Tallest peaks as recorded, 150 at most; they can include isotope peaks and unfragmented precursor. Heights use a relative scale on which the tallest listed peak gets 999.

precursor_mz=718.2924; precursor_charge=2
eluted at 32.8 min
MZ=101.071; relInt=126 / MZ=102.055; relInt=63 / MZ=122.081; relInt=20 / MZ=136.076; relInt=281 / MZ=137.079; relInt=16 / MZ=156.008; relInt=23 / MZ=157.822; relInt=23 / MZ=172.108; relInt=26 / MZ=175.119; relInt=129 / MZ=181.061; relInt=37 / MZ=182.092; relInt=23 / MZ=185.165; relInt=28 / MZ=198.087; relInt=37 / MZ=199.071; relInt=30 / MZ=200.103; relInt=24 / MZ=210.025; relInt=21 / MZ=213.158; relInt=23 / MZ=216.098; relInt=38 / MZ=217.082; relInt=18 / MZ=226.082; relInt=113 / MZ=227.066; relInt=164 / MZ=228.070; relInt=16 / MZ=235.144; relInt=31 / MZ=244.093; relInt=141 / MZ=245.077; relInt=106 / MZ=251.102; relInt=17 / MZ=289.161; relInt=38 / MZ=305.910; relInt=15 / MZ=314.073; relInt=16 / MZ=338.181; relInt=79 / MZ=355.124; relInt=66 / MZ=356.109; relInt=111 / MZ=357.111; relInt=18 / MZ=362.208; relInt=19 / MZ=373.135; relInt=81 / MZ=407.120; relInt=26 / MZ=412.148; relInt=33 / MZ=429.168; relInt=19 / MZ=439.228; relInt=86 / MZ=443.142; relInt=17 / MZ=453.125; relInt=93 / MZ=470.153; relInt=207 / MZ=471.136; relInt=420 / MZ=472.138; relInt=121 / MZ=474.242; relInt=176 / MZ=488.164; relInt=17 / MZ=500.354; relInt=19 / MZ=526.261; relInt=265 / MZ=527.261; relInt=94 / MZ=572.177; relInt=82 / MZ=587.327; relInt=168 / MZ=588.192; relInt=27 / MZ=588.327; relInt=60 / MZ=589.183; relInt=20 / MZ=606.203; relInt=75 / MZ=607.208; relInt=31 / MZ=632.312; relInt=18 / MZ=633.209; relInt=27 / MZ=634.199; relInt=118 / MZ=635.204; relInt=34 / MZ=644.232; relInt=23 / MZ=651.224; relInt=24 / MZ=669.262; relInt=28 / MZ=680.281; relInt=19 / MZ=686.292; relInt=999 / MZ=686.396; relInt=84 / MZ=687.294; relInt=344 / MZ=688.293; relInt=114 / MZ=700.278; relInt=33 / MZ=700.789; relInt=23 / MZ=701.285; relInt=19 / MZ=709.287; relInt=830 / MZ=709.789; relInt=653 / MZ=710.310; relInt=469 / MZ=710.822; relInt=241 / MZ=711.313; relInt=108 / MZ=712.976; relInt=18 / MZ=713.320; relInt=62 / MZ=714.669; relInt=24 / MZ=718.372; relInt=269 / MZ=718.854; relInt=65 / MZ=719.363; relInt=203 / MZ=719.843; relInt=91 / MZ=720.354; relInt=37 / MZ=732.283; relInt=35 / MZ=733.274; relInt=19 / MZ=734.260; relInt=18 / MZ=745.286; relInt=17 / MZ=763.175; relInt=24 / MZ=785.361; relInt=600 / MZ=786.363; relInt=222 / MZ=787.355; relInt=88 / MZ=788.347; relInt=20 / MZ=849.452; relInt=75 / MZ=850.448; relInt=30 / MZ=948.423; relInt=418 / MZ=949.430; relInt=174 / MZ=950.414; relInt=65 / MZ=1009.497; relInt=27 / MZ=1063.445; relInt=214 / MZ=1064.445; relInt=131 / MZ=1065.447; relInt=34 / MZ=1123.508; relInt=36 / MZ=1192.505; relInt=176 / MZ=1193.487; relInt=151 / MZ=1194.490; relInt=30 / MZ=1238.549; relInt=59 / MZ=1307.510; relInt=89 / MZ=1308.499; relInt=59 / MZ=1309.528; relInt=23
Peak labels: 175.119 -> y1 +R; 338.181 -> y2 +Y; 439.228 -> y3 +T; 526.261 -> y4 +S; 686.292 -> y5 +C[Carbamidomethyl]; 785.361 -> y6 +V; 948.423 -> y7 +Y; 1063.445 -> y8 +D; 1192.505 -> y9 +E; 1307.510 -> y10 +D; 244.093 -> b2 +QD; 373.135 -> b3 +E; 488.164 -> b4 +D; 651.224 -> b5 +Y; 669.262 -> y5-NH3; 226.082 -> b2-H2O; 227.066 -> b2-NH3; 355.124 -> b3-H2O; 356.109 -> b3-NH3; 470.153 -> b4-H2O; 471.136 -> b4-NH3; 633.209 -> b5-H2O; 634.199 -> b5-NH3; 732.283 -> b6-H2O; 733.274 -> b6-NH3; 101.071 -> a1; 216.098 -> a2; 709.287 -> prec-H2O^2+; 217.082 -> int DE-CO; 245.077 -> int DE; 102.055 -> imm. E; 136.076 -> imm. Y; 137.079 -> imm. Y isotope; 228.070 -> b2-NH3 isotope; 357.111 -> b3-NH3 isotope; 472.138 -> b4-NH3 isotope; 527.261 -> y4 isotope; 635.204 -> b5-NH3 isotope; 687.294 -> y5 isotope; 688.293 -> y5 2nd isotope; 709.789 -> prec-H2O^2+ isotope; 786.363 -> y6 isotope; 949.430 -> y7 isotope; 1064.445 -> y8 isotope; 1065.447 -> y8 2nd isotope
Candidate peptides:
1) QDEDYVC[Carbamidomethyl]STYR, probability 99%
Modifications: carbamidomethylation on C7
Chemical formula: C59H86N16O24S
Monoisotopic mass: 1434.5722 Da
Error: -1.3 ppm
Share of listed intensity explained: 68%
Species: Synechocystis sp.
Measured neutral mass: 1434.570 Da
Residues the ladder does not order: none

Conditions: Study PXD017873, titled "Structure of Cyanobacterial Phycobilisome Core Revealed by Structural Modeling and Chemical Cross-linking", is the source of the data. The origin of the sample is Synechocystis sp. PCC 6803 substr. GT-S. The sample: treatment: BS3 chemical cross-linking. The peptides come from proteins digested with trypsin. Mass spectrometer: Q Exactive HF.